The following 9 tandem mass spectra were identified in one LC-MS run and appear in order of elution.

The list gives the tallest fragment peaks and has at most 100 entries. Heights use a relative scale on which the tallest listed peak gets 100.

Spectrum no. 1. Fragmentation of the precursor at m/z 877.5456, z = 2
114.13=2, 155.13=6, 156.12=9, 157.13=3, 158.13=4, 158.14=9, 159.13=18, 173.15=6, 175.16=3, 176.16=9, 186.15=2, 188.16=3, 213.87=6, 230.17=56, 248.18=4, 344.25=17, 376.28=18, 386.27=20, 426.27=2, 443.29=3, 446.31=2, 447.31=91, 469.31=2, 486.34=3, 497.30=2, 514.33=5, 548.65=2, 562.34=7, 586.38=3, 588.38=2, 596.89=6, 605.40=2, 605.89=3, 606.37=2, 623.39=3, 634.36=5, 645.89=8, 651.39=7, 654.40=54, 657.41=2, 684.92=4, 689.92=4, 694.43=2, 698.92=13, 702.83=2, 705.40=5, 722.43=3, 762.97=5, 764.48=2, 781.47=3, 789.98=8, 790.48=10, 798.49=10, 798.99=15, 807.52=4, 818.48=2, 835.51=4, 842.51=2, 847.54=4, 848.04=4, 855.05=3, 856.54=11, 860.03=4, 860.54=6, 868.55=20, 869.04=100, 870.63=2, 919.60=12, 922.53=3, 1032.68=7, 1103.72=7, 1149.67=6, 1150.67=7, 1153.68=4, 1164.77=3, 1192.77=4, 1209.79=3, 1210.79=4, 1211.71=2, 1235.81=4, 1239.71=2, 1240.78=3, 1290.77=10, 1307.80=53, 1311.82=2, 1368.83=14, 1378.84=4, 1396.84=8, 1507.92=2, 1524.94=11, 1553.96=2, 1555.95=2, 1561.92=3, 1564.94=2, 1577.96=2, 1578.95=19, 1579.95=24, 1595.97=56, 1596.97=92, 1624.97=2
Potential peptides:
1. (tmt)-RGAHAIK(tmt)DAK(tmt)	very high, 99%
PTMs: a TMT 6/10/11-plex tag on the N-terminus, a TMT 6/10/11-plex tag on K7 and a TMT 6/10/11-plex tag on K10
Chemical formula: C69[13C]12H139N20[15N]3O19
Theoretical neutral mass: 1753.0931 Da
Taxon: Equus caballus
Precursor neutral mass: 1753.077 Da
Peak annotations:
| m/z | ion |
|---|---|
| 230.17 | cleaved tag |
| 376.28 | y1 |
| 386.27 | b1 |
| 426.27 | b2-17 |
| 443.29 | b2 |
| 447.31 | y2 |
| 486.34 | a3 |
| 497.30 | b3-17 |
| 514.33 | b3 |
| 562.34 | y3 |
| 586.38 | int(IK(tmt)D) |
| 588.38 | b7-17^2 |
| 596.89 | b7^2 |
| 623.39 | a4 |
| 634.36 | b4-17 |
| 645.89 | b8-17^2 |
| 651.39 | b4 |
| 654.40 | b8^2 |
| 657.41 | int(AIK(tmt)D) |
| 684.92 | y9^2 |
| 689.92 | b9^2 |
| 694.43 | a5 |
| 705.40 | b5-17 |
| 722.43 | b5 |
| 807.52 | a6 |
| 818.48 | b6-17 |
| 835.51 | b6 |
| 868.55 | p-18^2 |
| 869.04 | p-17^2 |
| 919.60 | y4 |
| 1032.68 | y5 |
| 1103.72 | y6 |
| 1164.77 | a7 |
| 1192.77 | b7 |
| 1240.78 | y7 |
| 1290.77 | b8-17 |
| 1307.80 | b8 |
| 1311.82 | y8 |
| 1368.83 | y9 |
| 1378.84 | b9 |

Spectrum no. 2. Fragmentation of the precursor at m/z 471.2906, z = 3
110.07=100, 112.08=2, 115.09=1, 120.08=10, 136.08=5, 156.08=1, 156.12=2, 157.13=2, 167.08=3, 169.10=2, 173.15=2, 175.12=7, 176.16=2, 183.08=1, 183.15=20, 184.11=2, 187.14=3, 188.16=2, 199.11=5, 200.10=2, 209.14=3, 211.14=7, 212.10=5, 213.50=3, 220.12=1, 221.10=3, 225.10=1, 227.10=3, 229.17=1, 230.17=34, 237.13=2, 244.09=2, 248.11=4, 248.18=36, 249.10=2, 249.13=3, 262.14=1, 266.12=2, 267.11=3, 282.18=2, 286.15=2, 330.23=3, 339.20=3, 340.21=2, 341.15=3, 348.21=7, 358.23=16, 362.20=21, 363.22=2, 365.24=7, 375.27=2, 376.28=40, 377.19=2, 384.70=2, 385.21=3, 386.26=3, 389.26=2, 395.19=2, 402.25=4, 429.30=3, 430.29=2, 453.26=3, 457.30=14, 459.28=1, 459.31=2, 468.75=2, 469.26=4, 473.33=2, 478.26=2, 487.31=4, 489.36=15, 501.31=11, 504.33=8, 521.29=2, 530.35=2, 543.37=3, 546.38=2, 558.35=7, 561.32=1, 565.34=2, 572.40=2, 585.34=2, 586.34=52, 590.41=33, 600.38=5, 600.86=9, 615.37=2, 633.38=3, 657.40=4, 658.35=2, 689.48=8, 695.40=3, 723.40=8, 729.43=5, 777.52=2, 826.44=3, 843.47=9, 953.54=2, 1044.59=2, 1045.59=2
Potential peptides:
1. (tmt)-QVEHVTIK(tmt)	very high, 99%
PTMs: a TMT 6/10/11-plex tag on the N-terminus and a TMT 6/10/11-plex tag on K8
Chemical formula: C58[13C]8H112N14[15N]2O17
Theoretical neutral mass: 1410.8600 Da
Taxon: Equus caballus
Precursor neutral mass: 1410.850 Da
Peak annotations:
| m/z | ion |
|---|---|
| 110.07 | imm. H |
| 209.14 | int(HV-28) |
| 230.17 | cleaved tag |
| 237.13 | int(HV) |
| 249.10 | int(EH-18) |
| 267.11 | int(EH) |
| 330.23 | a1 |
| 358.23 | b1 |
| 362.20 | b4^2 |
| 376.28 | y1 |
| 429.30 | a2 |
| 453.26 | b6-18^2 |
| 457.30 | b2 |
| 489.36 | y2 |
| 558.35 | a3 |
| 572.40 | y3-18 |
| 586.34 | b3 |
| 590.41 | y3 |
| 689.48 | y4 |
| 695.40 | a4 |
| 723.40 | b4 |

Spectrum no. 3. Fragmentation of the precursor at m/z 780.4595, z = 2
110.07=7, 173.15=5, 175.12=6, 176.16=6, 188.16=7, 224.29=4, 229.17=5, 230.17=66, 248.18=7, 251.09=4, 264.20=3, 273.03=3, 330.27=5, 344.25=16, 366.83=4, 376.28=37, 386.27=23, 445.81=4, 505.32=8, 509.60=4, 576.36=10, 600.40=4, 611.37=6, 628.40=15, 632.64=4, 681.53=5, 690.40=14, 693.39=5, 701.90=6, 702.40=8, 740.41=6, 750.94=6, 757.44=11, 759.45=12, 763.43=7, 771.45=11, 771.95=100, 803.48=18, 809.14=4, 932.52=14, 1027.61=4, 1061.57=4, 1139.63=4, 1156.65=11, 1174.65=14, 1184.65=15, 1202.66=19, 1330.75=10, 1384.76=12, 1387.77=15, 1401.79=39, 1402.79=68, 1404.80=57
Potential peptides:
1. (tmt)-RIEELNAEK(tmt)	very high, 99%
PTMs: a TMT 6/10/11-plex tag on the N-terminus and a TMT 6/10/11-plex tag on K9
Chemical formula: C62[13C]8H120N16[15N]2O21
Theoretical neutral mass: 1558.9085 Da
Taxon: Equus caballus
Precursor neutral mass: 1558.904 Da
Peak annotations:
| m/z | ion |
|---|---|
| 230.17 | cleaved tag |
| 376.28 | y1 |
| 386.27 | b1 |
| 505.32 | y2 |
| 576.36 | y3 |
| 600.40 | a3 |
| 611.37 | b3-17 |
| 628.40 | b3 |
| 690.40 | y4 |
| 740.41 | b4-17 |
| 757.44 | b4 |
| 771.45 | p-18^2 |
| 771.95 | p-17^2 |
| 803.48 | y5 |
| 932.52 | y6 |
| 1061.57 | y7 |
| 1156.65 | y8-18 |
| 1174.65 | y8 |
| 1184.65 | b8 |

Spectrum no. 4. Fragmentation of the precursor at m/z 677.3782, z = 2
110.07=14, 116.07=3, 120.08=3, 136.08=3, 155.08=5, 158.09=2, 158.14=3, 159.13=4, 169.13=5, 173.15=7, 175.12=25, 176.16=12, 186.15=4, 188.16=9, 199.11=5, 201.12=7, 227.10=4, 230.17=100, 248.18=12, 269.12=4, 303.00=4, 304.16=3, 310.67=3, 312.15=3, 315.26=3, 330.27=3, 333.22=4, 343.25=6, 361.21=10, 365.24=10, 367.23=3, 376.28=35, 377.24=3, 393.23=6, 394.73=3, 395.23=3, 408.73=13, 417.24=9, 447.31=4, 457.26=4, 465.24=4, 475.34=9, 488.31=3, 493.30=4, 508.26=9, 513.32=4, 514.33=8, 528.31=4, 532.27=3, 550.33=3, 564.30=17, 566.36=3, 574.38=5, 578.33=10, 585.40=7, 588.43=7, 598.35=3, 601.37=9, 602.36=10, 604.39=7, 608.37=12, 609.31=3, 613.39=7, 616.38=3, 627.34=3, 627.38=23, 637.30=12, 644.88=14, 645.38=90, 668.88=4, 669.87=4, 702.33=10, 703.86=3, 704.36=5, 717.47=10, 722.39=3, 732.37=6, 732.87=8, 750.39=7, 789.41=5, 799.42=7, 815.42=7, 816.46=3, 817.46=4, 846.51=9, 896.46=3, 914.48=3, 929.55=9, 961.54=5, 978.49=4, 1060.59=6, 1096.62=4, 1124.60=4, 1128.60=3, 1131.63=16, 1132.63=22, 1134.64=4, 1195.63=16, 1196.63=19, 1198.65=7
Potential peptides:
1. (tmt)-MM(ox)EEIVK(tmt)	high, 85%
2. (tmt)-M(ox)MEEIVK(tmt)	very low, 5%
The peaks do not settle the modification site.
PTMs: a TMT 6/10/11-plex tag on the N-terminus, oxidation on M2 and a TMT 6/10/11-plex tag on K7
Chemical formula: C53[13C]8H106N10[15N]2O17S2
Theoretical neutral mass: 1352.7449 Da
Taxon: Equus caballus
Precursor neutral mass: 1352.742 Da
Peak annotations (first sequence):
| m/z | ion |
|---|---|
| 230.17 | cleaved tag |
| 333.22 | a1 |
| 361.21 | b1 |
| 376.28 | y1 |
| 475.34 | y2 |
| 588.43 | y3 |
| 645.38 | p-64^2 |
| 702.33 | b4-64 |
| 717.47 | y4 |
| 815.42 | b5-64 |
| 846.51 | y5 |
| 914.48 | b6-64 |
| 929.55 | y6-64 |

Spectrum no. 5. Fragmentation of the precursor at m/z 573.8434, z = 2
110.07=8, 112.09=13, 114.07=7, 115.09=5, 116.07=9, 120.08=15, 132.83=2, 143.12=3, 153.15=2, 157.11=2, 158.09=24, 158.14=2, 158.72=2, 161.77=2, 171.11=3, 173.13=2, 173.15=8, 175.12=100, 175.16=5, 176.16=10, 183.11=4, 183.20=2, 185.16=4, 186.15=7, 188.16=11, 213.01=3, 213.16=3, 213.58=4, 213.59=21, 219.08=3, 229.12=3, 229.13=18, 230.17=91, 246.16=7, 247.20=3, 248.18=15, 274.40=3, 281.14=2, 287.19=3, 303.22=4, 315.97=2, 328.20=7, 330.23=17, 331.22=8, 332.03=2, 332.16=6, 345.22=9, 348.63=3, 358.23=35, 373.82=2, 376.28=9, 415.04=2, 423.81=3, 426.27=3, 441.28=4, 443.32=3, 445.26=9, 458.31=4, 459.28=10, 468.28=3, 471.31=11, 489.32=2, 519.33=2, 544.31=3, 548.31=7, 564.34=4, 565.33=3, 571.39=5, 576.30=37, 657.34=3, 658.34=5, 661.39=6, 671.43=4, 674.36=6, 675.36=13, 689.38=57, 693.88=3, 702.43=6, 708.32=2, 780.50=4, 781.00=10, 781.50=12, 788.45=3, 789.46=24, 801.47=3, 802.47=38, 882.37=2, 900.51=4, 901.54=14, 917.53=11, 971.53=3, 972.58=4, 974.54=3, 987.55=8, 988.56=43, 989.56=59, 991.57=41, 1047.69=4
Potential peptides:
1. (tmt)-QSMILVAR	very high, 99%
PTMs: a TMT 6/10/11-plex tag on the N-terminus
Chemical formula: C47[13C]4H92N13[15N]O13S
Theoretical neutral mass: 1145.6794 Da
Taxon: Equus caballus
Precursor neutral mass: 1145.672 Da
Peak annotations:
| m/z | ion |
|---|---|
| 112.09 | imm. R-17 |
| 143.12 | int(VA-28) |
| 157.11 | y1-18 |
| 158.09 | y1-17 |
| 171.11 | int(VA) |
| 175.12 | y1 |
| 185.16 | int(LV-28) |
| 213.16 | int(LV) |
| 219.08 | int(SM) |
| 229.13 | y2-17 |
| 230.17 | cleaved tag |
| 246.16 | y2 |
| 328.20 | y3-17 |
| 330.23 | a1 |
| 332.16 | int(SMI) |
| 345.22 | y3 |
| 358.23 | b1 |
| 441.28 | y4-17 |
| 445.26 | b2 |
| 458.31 | y4 |
| 548.31 | a3 |
| 565.33 | p-17^2 |
| 571.39 | y5 |
| 576.30 | b3 |
| 661.39 | a4 |
| 689.38 | b4 |
| 702.43 | y6 |
| 789.46 | y7 |
| 802.47 | b5 |
| 901.54 | b6 |
| 972.58 | b7 |

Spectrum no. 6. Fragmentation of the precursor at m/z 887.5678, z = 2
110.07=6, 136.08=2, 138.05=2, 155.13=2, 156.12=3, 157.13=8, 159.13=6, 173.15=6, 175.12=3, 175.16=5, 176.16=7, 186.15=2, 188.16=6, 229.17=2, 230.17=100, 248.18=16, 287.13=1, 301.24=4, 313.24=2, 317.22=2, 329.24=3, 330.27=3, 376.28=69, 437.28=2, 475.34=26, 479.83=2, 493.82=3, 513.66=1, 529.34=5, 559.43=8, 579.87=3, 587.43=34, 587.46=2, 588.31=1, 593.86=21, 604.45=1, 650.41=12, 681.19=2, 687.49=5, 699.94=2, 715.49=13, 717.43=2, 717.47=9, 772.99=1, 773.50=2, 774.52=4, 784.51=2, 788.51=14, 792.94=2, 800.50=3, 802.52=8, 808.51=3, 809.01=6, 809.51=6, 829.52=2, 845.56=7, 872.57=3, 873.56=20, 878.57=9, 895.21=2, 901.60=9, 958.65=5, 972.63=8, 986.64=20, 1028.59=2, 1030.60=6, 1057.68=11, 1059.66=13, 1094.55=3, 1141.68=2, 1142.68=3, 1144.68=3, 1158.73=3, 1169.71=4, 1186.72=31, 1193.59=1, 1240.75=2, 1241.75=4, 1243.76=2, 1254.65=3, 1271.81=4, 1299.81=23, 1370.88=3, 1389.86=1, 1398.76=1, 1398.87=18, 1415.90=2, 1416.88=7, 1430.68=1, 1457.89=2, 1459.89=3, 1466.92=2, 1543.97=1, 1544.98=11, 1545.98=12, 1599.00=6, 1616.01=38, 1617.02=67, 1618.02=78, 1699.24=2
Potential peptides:
1. (tmt)-K(tmt)QSALAELVK(tmt)	very high, 99%
PTMs: a TMT 6/10/11-plex tag on the N-terminus, a TMT 6/10/11-plex tag on K1 and a TMT 6/10/11-plex tag on K10
Chemical formula: C72[13C]12H147N16[15N]3O21
Theoretical neutral mass: 1773.1333 Da
Taxon: Equus caballus
Precursor neutral mass: 1773.121 Da
Peak annotations:
| m/z | ion |
|---|---|
| 230.17 | cleaved tag |
| 287.13 | int(QSA) |
| 376.28 | y1 |
| 475.34 | y2 |
| 493.82 | b5^2 |
| 529.34 | b6^2 |
| 559.43 | a1 |
| 587.43 | b1 |
| 593.86 | b7^2 |
| 650.41 | b8^2 |
| 687.49 | a2 |
| 699.94 | b9^2 |
| 715.49 | b2 |
| 717.47 | y4 |
| 774.52 | a3 |
| 784.51 | b3-18 |
| 788.51 | y5 |
| 802.52 | b3 |
| 845.56 | a4 |
| 873.56 | b4 |
| 878.57 | p-18^2 |
| 901.60 | y6 |
| 958.65 | a5 |
| 972.63 | y7 |
| 986.64 | b5 |
| 1057.68 | b6 |
| 1059.66 | y8 |
| 1158.73 | a7 |
| 1186.72 | b7 |
| 1271.81 | a8 |
| 1299.81 | b8 |
| 1370.88 | a9 |
| 1398.87 | b9 |

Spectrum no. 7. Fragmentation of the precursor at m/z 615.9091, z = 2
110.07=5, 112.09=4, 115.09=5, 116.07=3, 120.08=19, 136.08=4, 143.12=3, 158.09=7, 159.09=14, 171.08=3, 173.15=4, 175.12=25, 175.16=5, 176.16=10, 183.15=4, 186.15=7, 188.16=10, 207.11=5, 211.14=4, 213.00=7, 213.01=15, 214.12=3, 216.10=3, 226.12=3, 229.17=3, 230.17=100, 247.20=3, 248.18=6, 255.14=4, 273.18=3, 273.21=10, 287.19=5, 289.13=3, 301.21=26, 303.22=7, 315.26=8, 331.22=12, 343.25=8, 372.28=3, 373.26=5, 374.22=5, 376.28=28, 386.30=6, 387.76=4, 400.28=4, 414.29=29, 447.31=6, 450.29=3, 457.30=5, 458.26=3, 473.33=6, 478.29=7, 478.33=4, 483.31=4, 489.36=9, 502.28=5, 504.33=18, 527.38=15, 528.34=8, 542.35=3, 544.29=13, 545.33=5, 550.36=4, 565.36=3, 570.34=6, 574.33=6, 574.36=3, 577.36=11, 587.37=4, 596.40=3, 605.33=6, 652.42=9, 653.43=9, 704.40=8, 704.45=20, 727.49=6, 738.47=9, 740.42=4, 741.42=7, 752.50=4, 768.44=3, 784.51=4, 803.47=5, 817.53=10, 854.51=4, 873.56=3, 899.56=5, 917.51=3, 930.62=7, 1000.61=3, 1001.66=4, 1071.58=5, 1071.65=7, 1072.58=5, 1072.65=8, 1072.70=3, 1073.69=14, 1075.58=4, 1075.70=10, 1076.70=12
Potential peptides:
1. (tmt)-ALLISGAK(tmt)	high, 85%
2. (tmt)-ALLSLQK(tmt)	very low, 10%
The evidence is split between these peptides.
PTMs: a TMT 6/10/11-plex tag on the N-terminus and a TMT 6/10/11-plex tag on K8
Chemical formula: C51[13C]8H105N11[15N]2O14
Theoretical neutral mass: 1229.8113 Da
Taxon: Equus caballus
Precursor neutral mass: 1229.804 Da
Peak annotations (first sequence):
| m/z | ion |
|---|---|
| 216.10 | int(SGA) |
| 230.17 | cleaved tag |
| 273.21 | a1 |
| 301.21 | b1 |
| 376.28 | y1 |
| 386.30 | a2 |
| 414.29 | b2 |
| 447.31 | y2 |
| 457.30 | y7-17^2 |
| 504.33 | y3 |
| 527.38 | b3 |
| 704.45 | y5 |
| 727.49 | b5 |
| 784.51 | b6 |
| 817.53 | y6 |
| 930.62 | y7 |

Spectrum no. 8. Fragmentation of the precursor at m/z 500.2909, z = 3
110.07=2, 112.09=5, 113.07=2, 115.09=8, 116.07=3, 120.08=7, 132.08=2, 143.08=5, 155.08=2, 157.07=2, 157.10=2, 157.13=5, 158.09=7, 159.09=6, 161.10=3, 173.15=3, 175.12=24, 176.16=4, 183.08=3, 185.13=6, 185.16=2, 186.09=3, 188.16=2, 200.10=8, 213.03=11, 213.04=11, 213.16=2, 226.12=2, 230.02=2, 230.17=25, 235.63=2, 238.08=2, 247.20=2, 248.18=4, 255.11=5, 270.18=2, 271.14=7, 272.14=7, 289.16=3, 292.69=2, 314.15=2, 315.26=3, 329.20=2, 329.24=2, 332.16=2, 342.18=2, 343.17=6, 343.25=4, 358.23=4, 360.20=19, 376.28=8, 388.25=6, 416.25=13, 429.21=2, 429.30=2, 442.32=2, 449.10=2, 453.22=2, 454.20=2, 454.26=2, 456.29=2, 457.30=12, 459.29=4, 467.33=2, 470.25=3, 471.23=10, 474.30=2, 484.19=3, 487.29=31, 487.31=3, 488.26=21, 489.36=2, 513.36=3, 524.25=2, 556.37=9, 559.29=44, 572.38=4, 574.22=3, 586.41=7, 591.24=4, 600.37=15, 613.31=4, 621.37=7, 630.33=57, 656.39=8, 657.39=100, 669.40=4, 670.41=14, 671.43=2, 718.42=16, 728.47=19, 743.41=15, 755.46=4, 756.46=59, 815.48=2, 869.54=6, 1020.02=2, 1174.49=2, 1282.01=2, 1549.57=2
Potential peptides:
1. (tmt)-WALGVIAAQANR	very high, 99%
PTMs: a TMT 6/10/11-plex tag on the N-terminus
Chemical formula: C65[13C]4H112N19[15N]O17
Theoretical neutral mass: 1497.8619 Da
Taxon: Equus caballus
Precursor neutral mass: 1497.851 Da
Peak annotations:
| m/z | ion |
|---|---|
| 112.09 | imm. R-17 |
| 115.09 | int(AA-28) |
| 143.08 | int(AA) |
| 157.10 | int(GV) |
| 157.13 | int(AL-28) |
| 158.09 | y1-17 |
| 159.09 | imm. W |
| 175.12 | y1 |
| 185.13 | int(AL) |
| 185.16 | int(VI-28) |
| 186.09 | int(AN) |
| 200.10 | int(AQ) |
| 213.16 | int(VI) |
| 230.17 | cleaved tag |
| 270.18 | int(LGV) |
| 271.14 | int(AAQ) |
| 272.14 | y2-17 |
| 289.16 | y2 |
| 314.15 | int(QAN) |
| 342.18 | int(AAQA) |
| 343.17 | y3-17 |
| 360.20 | y3 |
| 388.25 | a1 |
| 416.25 | b1 |
| 459.29 | a2 |
| 470.25 | y4-18 |
| 471.23 | y4-17 |
| 487.29 | b2 |
| 488.26 | y4 |
| 559.29 | y5 |
| 572.38 | a3 |
| 600.37 | b3 |
| 613.31 | y6-17 |
| 630.33 | y6 |
| 657.39 | b4 |
| 728.47 | a5 |
| 743.41 | y7 |
| 756.46 | b5 |
| 869.54 | b6 |

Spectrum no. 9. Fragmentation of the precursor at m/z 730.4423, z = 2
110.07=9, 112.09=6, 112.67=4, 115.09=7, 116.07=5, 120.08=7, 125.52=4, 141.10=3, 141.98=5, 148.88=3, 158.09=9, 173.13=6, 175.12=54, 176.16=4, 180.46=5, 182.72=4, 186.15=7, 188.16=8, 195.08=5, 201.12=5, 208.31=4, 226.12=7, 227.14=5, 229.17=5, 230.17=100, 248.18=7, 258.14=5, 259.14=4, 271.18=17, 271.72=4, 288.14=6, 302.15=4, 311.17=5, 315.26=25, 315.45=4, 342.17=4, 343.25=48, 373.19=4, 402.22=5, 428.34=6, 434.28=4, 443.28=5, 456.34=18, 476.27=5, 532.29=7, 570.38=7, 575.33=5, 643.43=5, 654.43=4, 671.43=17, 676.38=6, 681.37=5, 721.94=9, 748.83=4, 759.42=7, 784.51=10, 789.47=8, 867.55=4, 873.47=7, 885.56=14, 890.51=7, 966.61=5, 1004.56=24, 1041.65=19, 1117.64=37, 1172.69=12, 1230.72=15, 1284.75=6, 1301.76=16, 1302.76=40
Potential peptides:
1. (tmt)-LLNTLTVGMIR	very high, 99%
PTMs: a TMT 6/10/11-plex tag on the N-terminus
Chemical formula: C62[13C]4H119N16[15N]O17S
Theoretical neutral mass: 1458.8795 Da
Taxon: Equus caballus
Precursor neutral mass: 1458.870 Da
Peak annotations:
| m/z | ion |
|---|---|
| 112.09 | imm. R-17 |
| 158.09 | y1-17 |
| 173.13 | int(TV-28) |
| 175.12 | y1 |
| 201.12 | int(TV) |
| 230.17 | cleaved tag |
| 258.14 | int(TVG) |
| 271.18 | y2-17 |
| 288.14 | int(VGM) |
| 302.15 | int(GMI) |
| 315.26 | a1 |
| 343.25 | b1 |
| 402.22 | y3-17 |
| 428.34 | a2 |
| 456.34 | b2 |
| 476.27 | y4 |
| 570.38 | b3 |
| 575.33 | y5 |
| 643.43 | a4 |
| 671.43 | b4 |
| 676.38 | y6 |
| 721.94 | p-17^2 |
| 784.51 | b5 |
| 789.47 | y7 |
| 867.55 | b6-18 |
| 885.56 | b6 |
| 890.51 | y8 |
| 966.61 | b7-18 |
| 1004.56 | y9 |
| 1041.65 | b8 |
| 1117.64 | y10 |
| 1172.69 | b9 |

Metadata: The sample material stems from Equus caballus. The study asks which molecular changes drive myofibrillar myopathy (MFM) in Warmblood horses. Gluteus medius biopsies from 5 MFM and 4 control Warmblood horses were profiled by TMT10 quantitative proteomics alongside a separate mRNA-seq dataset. Experimental condition: strain: Warmblood; material: gluteus medius muscle; mixed groups: myofibrillar myopathy and control horses in one TMT10 set; extract: RIPA buffer protein extract, tryptic peptides. The protease here was trypsin. Mass spectrometer used: Q Exactive HF.